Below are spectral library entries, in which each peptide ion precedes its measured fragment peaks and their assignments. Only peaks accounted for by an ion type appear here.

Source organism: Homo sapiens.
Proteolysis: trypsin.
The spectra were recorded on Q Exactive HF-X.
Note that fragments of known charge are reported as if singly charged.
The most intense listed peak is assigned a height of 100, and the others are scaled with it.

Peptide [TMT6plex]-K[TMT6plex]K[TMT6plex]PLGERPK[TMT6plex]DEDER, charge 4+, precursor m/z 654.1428
112.087 2 imm. R-NH3
158.093 1 y1-NH3
175.119 18 y1
230.171 14 whole tag
286.152 2 y2-H2O
287.136 2 y2-NH3
304.162 60 y2
548.233 4 y4
587.430 1 b1
916.694 2 a2
944.688 2 b2
1496.993 1 b7
1669.872 2 y12
2066.330 19 b10
2195.375 2 b11
2293.378 14 b12-NH3
2310.402 81 b12
2439.430 3 b13
2613.555 100 prec
Posterior probability: 99%